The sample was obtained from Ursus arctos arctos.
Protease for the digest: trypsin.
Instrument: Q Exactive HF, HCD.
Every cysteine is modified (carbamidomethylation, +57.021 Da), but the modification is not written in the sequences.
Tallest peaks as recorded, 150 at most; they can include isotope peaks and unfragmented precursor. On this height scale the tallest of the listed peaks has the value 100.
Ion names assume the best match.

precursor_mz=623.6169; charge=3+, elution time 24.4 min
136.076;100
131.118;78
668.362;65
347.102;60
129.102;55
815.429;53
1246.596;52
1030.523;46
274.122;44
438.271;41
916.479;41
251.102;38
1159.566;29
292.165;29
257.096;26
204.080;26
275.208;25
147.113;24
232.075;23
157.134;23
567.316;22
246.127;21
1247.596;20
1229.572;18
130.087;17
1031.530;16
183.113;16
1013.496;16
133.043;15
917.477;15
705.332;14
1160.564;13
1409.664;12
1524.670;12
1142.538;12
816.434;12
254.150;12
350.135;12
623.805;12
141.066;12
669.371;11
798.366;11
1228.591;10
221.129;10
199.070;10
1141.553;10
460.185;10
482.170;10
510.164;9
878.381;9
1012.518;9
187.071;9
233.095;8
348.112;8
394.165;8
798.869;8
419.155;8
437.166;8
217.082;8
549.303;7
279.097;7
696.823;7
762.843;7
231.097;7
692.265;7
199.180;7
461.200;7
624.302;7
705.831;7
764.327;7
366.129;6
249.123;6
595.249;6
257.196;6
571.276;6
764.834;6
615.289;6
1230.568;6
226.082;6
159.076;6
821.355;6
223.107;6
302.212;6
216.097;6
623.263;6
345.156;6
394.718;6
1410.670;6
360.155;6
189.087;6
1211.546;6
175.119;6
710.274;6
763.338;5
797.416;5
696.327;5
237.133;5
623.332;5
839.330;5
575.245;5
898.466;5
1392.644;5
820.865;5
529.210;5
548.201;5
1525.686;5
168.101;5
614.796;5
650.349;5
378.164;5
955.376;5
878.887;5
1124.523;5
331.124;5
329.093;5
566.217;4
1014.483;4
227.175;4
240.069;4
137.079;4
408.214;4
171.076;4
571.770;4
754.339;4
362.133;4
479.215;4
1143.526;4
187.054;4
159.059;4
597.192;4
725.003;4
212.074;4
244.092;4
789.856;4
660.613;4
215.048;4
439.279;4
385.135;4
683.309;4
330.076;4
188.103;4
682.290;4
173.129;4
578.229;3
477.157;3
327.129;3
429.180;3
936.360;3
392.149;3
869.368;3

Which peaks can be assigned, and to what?
147.113 [y1+], 275.208 [y2+], 438.271 [y3+], 567.316 [y4+], 668.362 [y5+], 815.429 [y6+], 408.214 [y6++], 916.479 [y7+], 1030.523 [y8+], 1159.566 [y9+], 1246.596 [y10+], 1409.664 [y11+], 705.332 [y11++], 762.843 [y12++], 798.366 [y13++], 878.381 [y14++], 274.122 [b2+], 345.156 [b3+], 460.185 [b4+], 839.330 [b7+], 129.102 [y1-H2O+], 130.087 [y1-NH3+], 257.196 [y2-H2O+], 549.303 [y4-H2O+], 650.349 [y5-H2O+], 797.416 [y6-H2O+], 898.466 [y7-H2O+], 1012.518 [y8-H2O+], 1013.496 [y8-NH3+], 1141.553 [y9-H2O+], 1142.538 [y9-NH3+], 571.276 [y9-H2O++], 571.770 [y9-NH3++], 1228.591 [y10-H2O+], 1229.572 [y10-NH3+], 614.796 [y10-H2O++], 615.289 [y10-NH3++], 1392.644 [y11-NH3+], 696.327 [y11-H2O++], 696.823 [y11-NH3++], 754.339 [y12-NH3++], 789.856 [y13-NH3++], 869.368 [y14-H2O++], 692.265 [b6-H2O+], 246.127 [a2+], 159.076 [int. AD-CO], 187.071 [int. AD], 188.103 [int. NT-CO], 189.087 [int. SE-CO], 199.070 [int. SE-H2O], 204.080 [int. CA-CO], 216.097 [int. NT], 217.082 [int. SE], 221.129 [int. TF-CO], 223.107 [int. YS-CO], 226.082 [int. EN-H2O], 231.097 [int. TE], 232.075 [int. CA], 244.092 [int. EN], 249.123 [int. TF], 251.102 [int. YS], 279.097 [int. DY], 292.165 [int. YK], 331.124 [int. SEN], 347.102 [int. CAD], 350.135 [int. ADY], 360.155 [int. FTE-H2O], 366.129 [int. DYS], 378.164 [int. FTE], 437.166 [int. ADYS], 479.215 [int. TFTE], 510.164 [int. CADY], 133.043 [imm(C(cam))], 136.076 [imm(Y)], 137.079 [imm(Y) iso1], 439.279 [y3+ iso1], 669.371 [y5+ iso1], 705.831 [y11++ iso1], 763.338 [y12++ iso1], 798.869 [y13++ iso1], 816.434 [y6+ iso1], 878.887 [y14++ iso1], 917.477 [y7+ iso1], 1031.530 [y8+ iso1], 1160.564 [y9+ iso1], 1230.568 [y10-NH3+ iso1], 1247.596 [y10+ iso1], 1410.670 [y11+ iso1]

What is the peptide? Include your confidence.
LCADYSENTFTEYKK, probability 99%

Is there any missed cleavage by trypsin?
Cleavage did not occur after K14; the total is 1.

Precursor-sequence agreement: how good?
The calculated m/z equals 623.6172; accordingly, the error equals -0.5 ppm.

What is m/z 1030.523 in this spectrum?
The ion y8+ accounts for m/z 1030.523: the last 8 residues (NTFTEYKK), charge 1+.